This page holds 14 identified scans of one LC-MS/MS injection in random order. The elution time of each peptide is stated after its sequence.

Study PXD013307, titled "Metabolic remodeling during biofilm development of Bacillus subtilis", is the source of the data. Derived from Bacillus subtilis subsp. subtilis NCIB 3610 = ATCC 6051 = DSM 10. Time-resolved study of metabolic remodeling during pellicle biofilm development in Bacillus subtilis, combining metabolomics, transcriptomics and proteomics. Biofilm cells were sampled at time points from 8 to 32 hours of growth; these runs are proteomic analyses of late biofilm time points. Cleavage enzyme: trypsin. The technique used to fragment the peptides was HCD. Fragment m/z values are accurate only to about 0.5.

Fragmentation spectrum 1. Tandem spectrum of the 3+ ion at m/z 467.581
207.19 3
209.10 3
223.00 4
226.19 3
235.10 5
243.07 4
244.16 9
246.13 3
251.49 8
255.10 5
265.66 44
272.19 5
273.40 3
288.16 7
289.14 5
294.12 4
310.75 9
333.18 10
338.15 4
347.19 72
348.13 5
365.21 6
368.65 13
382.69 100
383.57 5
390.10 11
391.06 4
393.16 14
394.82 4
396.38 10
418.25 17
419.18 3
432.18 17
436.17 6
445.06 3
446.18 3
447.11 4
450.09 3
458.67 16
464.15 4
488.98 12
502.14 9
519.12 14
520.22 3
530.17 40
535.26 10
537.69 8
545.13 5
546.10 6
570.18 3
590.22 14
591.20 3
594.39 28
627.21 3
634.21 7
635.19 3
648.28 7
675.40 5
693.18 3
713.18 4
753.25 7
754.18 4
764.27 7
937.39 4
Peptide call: VNLHAIYAETNR (confidence 99%)
Matched peaks:
594.39 y10(2+)
519.12 y4
590.22 y5
368.65 y6-NH3(2+) or y6-H2O(2+)
390.10 y3
535.26 b5
502.14 y4-NH3
537.69 y9(2+)
753.25 y6
648.28 b6
447.11 b4-NH3
754.18 y6 M+1
937.39 y8
391.06 y3 M+1
464.15 b4
446.18 b4-H2O
520.22 y4 M+1
591.20 y5 M+1
RT (min): 31.5

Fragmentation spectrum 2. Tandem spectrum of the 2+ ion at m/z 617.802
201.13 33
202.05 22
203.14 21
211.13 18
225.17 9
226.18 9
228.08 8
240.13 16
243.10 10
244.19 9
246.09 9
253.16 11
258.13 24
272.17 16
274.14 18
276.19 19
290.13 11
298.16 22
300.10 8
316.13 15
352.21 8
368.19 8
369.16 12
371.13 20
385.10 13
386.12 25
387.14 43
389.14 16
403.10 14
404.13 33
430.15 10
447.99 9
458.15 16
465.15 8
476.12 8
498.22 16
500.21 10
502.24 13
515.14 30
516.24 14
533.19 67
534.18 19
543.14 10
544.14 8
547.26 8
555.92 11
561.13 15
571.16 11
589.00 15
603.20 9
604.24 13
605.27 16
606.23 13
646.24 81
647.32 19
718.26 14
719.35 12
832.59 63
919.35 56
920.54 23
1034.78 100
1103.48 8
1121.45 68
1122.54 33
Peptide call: LSDSWIEQEK (confidence 99%)
Matched peaks:
646.24 y5
1121.45 y9
533.19 y4
832.59 y6
919.35 y7
387.14 y3-NH3
201.13 b2
1122.54 y9 M+1
404.13 y3
515.14 y4-H2O
386.12 y3-H2O or b4-NH3
258.13 y2-H2O
920.54 y7 M+1
298.16 b3-H2O
276.19 y2
534.18 y4 M+1
647.32 y5 M+1
316.13 b3
403.10 b4
516.24 y4-H2O M+1
385.10 b4-H2O
571.16 b5-H2O
1103.48 y9-H2O
RT (min): 33.4

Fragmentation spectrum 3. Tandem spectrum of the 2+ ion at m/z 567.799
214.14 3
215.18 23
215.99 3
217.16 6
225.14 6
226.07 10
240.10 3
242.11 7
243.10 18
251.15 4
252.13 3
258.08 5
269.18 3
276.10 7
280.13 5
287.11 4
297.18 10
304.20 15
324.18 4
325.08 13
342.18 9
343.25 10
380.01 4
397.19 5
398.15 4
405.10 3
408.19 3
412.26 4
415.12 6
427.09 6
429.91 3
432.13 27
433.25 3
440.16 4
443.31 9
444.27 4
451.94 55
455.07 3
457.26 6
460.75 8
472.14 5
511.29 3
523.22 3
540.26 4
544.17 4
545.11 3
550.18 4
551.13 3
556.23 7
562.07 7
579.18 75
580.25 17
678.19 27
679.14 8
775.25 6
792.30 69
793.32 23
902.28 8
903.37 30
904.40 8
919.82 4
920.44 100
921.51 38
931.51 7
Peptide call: TIQNVFQER (confidence 99%)
Matched peaks:
920.44 y7
579.18 y4
792.30 y6
451.94 y7-H2O(2+)
921.51 y7 M+1
903.37 y7-NH3
432.13 y3
678.19 y5
215.18 b2
793.32 y6 M+1
580.25 y4 M+1
304.20 y2
325.08 b3-H2O
343.25 b3
460.75 y7(2+)
679.14 y5 M+1
904.40 y7-NH3 M+1
556.23 b5
415.12 y3-NH3
457.26 b4
287.11 y2-NH3
440.16 b4-NH3
433.25 y3 M+1
RT (min): 33.1

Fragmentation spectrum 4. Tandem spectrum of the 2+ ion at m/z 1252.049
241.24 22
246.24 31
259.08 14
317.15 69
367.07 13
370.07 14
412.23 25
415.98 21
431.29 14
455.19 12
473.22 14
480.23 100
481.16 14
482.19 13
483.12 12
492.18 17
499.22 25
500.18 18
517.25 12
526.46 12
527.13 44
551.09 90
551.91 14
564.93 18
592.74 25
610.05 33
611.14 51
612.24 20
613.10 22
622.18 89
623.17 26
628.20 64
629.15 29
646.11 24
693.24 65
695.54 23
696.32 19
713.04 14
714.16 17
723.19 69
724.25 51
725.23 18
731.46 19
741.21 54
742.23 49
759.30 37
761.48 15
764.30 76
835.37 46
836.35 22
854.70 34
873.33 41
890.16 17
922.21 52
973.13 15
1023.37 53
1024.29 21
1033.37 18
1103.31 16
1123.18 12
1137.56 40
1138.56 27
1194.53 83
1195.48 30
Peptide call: EEGNDTIMC[Carbamidomethyl]ASTGNTSAAAAAYAAR (confidence 99%)
Matched peaks:
480.23 y4
551.09 y5
622.18 y6
1194.53 y13
764.30 y8
317.15 y3
693.24 y7
628.20 b6-H2O
741.21 b7-H2O
1023.37 y11
922.21 y10
835.37 y9
527.13 b5-H2O
873.33 b8-NH3 or y18(2+)
1137.56 y12
759.30 b7
246.24 y2
1195.48 y13 M+1
1138.56 y12 M+1
623.17 y6 M+1
412.23 b4-H2O
646.11 b6
836.35 y9 M+1
1024.29 y11 M+1
1033.37 b9-NH3
890.16 b8
1103.31 b10-H2O
551.91 y5 M+1
481.16 y4 M+1
259.08 b2
1123.18 y23(2+)
517.25 a5
RT (min): 35.3

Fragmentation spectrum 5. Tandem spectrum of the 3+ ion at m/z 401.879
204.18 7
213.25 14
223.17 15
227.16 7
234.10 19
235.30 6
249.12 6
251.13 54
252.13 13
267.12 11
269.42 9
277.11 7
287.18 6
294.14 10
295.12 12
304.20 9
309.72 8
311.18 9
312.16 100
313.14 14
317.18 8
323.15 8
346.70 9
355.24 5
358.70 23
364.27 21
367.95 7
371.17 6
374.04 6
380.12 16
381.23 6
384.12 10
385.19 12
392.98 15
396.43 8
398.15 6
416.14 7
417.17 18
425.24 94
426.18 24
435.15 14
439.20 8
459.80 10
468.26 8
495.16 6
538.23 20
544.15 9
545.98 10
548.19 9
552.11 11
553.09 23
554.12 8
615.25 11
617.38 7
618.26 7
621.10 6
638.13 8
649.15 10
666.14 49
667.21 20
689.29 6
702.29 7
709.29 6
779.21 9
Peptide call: LHEDGNILHR (confidence 99%)
Matched peaks:
312.16 y2
425.24 y3
251.13 b2
666.14 b6
426.18 y3 M+1
667.21 b6 M+1
538.23 y4
380.12 b3
223.17 a2
213.25 y3(2+)
295.12 y2-NH3
552.11 b5
294.14 y2-H2O
545.98 y9(2+)
779.21 b7
709.29 y6
495.16 b4
381.23 b3 M+1
355.24 y6(2+)
RT (min): 21.1

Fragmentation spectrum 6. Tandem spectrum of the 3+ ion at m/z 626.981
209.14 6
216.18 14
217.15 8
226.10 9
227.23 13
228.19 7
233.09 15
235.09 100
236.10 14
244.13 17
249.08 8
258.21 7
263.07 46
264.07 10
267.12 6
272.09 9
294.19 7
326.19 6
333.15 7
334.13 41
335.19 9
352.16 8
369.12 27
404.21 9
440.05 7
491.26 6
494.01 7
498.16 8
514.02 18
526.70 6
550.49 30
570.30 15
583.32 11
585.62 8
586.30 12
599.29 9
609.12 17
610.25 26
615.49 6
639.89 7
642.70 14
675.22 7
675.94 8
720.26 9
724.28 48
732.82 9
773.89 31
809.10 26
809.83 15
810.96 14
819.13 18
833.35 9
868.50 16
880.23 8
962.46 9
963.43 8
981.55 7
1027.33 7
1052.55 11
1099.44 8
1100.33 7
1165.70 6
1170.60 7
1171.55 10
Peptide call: DFAVYLAHELSTQAGEK (confidence 99%)
Matched peaks:
235.09 a2
724.28 y13(2+)
263.07 b2
334.13 b3
773.89 b14(2+) or y14(2+)
550.49 y10(2+)
809.10 y15(2+)
642.70 y12(2+)
720.26 y7
404.21 y4
833.35 y8
962.46 y9
585.62 y11(2+)
1099.44 y10
333.15 y3
258.21 y2-H2O
1170.60 y11
RT (min): 49.4

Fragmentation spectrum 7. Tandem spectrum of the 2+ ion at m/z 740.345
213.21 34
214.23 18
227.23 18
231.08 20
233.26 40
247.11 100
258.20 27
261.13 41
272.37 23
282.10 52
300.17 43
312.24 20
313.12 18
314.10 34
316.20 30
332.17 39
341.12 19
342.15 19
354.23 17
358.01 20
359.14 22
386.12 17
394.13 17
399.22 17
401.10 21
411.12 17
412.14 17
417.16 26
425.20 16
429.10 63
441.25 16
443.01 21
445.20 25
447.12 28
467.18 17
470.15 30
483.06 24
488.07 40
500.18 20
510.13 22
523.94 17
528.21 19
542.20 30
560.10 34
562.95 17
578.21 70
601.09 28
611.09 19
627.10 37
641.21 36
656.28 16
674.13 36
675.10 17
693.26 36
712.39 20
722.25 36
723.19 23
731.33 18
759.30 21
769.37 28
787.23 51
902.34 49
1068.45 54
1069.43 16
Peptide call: WATEWIDPSFLD (confidence 99%)
Matched peaks:
247.11 y2
578.21 y5
1068.45 b9-H2O
787.23 b6
902.34 b7
488.07 b4
693.26 y6
674.13 b5
470.15 b4-H2O
769.37 b6-H2O
258.20 b2
359.14 b3
341.12 b3-H2O
731.33 prec-H2O(2+)
675.10 b5 M+1
394.13 y3
656.28 b5-H2O
1069.43 b9-H2O M+1
RT (min): 64.5

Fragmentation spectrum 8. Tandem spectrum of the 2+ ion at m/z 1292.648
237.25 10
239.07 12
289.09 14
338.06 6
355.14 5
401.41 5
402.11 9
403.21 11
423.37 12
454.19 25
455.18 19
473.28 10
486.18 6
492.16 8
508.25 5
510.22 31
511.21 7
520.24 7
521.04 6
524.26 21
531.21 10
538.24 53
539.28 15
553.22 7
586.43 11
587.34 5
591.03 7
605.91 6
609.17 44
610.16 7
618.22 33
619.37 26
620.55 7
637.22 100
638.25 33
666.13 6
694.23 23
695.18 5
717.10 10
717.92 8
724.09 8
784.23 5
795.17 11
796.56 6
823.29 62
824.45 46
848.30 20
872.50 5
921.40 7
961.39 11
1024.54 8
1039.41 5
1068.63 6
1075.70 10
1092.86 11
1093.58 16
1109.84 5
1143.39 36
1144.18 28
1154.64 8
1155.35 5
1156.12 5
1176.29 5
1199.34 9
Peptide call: GIETHVGEPFSGLNANLMVSEINR (confidence 99%)
Matched peaks:
637.22 b6
823.29 b8
538.24 b5
609.17 a6
1143.39 y21(2+)
638.25 b6 M+1
618.22 y5
510.22 a5
694.23 b7
848.30 y7
539.28 b5 M+1
289.09 y2
961.39 y8
531.21 y4
402.11 y3
520.24 b5-H2O
1039.41 a10
695.18 b7 M+1
RT (min): 51.9

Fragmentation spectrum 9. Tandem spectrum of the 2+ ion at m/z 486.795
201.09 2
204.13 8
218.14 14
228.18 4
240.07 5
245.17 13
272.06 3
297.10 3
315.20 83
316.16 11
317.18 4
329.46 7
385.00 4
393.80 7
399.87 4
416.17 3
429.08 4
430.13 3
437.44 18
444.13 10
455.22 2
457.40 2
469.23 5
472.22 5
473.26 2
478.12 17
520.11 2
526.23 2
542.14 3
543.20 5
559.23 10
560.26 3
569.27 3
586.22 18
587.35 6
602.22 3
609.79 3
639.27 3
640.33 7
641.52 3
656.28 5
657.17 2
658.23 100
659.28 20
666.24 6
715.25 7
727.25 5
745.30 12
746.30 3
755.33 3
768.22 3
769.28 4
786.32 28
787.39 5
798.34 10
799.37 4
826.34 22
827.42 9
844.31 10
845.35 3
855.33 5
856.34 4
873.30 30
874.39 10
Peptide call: KVNSNLLGK (confidence 98%)
Matched peaks:
826.34 b8
745.30 y7
844.31 y8
798.34 a8
827.42 b8 M+1
204.13 y2
727.25 y7-H2O
543.20 b5
656.28 b6
769.28 b7
429.08 b4
228.18 b2
845.35 y8 M+1
746.30 y7 M+1
639.27 b6-NH3
657.17 b6 M+1
RT (min): 21.2

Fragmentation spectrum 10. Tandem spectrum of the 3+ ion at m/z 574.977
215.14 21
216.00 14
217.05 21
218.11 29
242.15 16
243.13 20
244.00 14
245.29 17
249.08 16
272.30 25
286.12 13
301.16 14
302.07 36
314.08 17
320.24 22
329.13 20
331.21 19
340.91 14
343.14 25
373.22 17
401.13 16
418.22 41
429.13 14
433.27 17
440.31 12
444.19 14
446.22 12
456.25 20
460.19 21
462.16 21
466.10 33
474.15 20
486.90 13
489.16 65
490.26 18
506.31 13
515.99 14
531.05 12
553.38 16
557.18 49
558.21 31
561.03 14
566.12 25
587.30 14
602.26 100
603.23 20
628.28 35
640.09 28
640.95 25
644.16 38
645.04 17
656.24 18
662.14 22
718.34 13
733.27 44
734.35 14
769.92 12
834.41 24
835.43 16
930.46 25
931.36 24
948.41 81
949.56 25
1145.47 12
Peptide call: TSMLQTINTMLASIAK (confidence 99%)
Matched peaks:
602.26 y6
948.41 y9
489.16 y5
733.27 y7
418.22 y4
644.16 b12-H2O(2+) or b6-H2O
302.07 y6(2+) or b3-H2O
218.11 y2
949.56 y9 M+1
930.46 y9-H2O
834.41 y8
662.14 b6
603.23 y6 M+1
331.21 y3
490.26 y5 M+1
314.08 y3-NH3
245.29 y5(2+)
401.13 y4-NH3
835.43 y8 M+1
734.35 y7 M+1
561.03 b5 or b10(2+)
RT (min): 72.6

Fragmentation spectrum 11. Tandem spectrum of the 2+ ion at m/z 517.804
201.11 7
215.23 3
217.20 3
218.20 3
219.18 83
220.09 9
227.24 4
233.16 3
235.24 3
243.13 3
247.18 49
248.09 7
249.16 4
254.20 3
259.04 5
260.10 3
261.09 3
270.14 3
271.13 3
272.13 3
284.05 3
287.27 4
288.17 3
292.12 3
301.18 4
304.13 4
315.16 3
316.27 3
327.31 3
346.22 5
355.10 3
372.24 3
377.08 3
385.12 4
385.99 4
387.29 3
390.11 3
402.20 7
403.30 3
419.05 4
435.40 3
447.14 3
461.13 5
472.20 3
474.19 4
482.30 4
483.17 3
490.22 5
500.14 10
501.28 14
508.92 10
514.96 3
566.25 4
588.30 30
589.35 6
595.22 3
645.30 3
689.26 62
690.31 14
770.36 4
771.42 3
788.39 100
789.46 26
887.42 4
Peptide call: FVVTSVNIR (confidence 99%)
Matched peaks:
788.39 y7
219.18 a2
689.26 y6
247.18 b2
588.30 y5
789.46 y7 M+1
690.31 y6 M+1
501.28 y4
508.92 prec-H2O(2+)
402.20 y3
589.35 y5 M+1
346.22 b3
887.42 y8
770.36 y7-H2O
447.14 b4
270.14 y2-H2O
288.17 y2
RT (min): 37.8

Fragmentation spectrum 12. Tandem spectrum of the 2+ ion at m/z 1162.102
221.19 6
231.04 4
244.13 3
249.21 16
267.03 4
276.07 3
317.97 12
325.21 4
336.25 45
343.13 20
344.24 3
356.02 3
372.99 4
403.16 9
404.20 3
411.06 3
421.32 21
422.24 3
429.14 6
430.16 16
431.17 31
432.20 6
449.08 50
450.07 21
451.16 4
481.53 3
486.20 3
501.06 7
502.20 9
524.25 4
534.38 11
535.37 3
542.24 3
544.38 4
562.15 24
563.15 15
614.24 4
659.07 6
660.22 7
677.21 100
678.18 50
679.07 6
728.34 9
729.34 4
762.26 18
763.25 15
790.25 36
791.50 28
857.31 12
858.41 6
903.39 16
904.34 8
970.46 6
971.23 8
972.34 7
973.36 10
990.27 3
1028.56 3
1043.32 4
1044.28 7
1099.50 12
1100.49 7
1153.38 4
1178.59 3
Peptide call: [Gln->pyro-Glu]-QHSLLDIISAYEIENLASPAR (confidence 99%)
Matched peaks:
677.21 b6
678.18 b6 M+1
449.08 b4
790.25 b7
431.17 b4-H2O
562.15 b5
343.13 y3
762.26 a7
430.16 y4
903.39 b8
249.21 b2
317.97 b3-H2O
857.31 y8
1099.50 y10
973.36 b9-NH3
728.34 y7
904.34 b8 M+1
501.06 y5
1100.49 y10 M+1
660.22 b6-NH3
858.41 y8 M+1
970.46 y9
231.04 b2-H2O
614.24 y6
729.34 y7 M+1
325.21 y3-H2O
RT (min): 68.6

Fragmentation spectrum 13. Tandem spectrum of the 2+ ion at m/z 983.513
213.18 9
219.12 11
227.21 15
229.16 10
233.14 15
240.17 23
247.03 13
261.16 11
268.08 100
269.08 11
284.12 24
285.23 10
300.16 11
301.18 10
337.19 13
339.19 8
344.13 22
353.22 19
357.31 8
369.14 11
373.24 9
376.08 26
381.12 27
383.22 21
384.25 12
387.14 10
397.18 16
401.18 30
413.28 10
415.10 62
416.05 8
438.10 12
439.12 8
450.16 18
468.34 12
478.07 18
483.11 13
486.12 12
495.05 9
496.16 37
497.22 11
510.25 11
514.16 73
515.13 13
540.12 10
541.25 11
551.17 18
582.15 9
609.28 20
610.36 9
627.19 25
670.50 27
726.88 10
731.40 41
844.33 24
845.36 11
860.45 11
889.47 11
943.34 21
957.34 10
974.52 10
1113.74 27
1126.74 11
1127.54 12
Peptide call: DMPAVLPEGLVIGC[Carbamidomethyl]IPER (confidence 95%)
Matched peaks:
514.16 y4 or b5
415.10 b4
731.40 y6
496.16 b5-H2O
401.18 y3
1113.74 y10
670.50 y12(2+)
627.19 b6
844.33 y7
344.13 b3
383.22 y3-H2O
943.34 y8
609.28 b6-H2O
397.18 b4-H2O
247.03 b2
486.12 a5
860.45 y16(2+)
497.22 b5-H2O M+1
845.36 y7 M+1
219.12 a2
726.88 y13(2+)
974.52 prec-H2O(2+)
387.14 a4
610.36 b6-H2O M+1
416.05 b4 M+1
RT (min): 59.3

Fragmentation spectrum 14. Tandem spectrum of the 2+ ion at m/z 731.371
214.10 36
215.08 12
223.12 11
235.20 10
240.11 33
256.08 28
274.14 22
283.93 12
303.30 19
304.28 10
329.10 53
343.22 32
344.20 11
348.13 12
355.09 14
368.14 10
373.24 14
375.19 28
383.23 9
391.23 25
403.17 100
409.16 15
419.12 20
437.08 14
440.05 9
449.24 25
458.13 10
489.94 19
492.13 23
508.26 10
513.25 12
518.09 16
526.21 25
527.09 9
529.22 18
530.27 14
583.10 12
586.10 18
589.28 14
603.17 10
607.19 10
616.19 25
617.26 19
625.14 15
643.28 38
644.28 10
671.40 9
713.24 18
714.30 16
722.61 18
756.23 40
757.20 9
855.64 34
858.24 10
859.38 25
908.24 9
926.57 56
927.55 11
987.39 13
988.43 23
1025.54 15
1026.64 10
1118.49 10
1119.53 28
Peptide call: EGSYVAVIGHTGSGK (confidence 99%)
Matched peaks:
926.57 y10
756.23 y8
643.28 y7
855.64 y9
256.08 b3-H2O
449.24 y5
274.14 b3
419.12 b4-H2O
722.61 prec-H2O(2+)
1025.54 y11
409.16 a4
437.08 b4
589.28 b6-H2O
348.13 y4
927.55 y10 M+1
1026.64 y11 M+1
508.26 a5
644.28 y7 M+1
607.19 b6
757.20 y8 M+1
RT (min): 27.6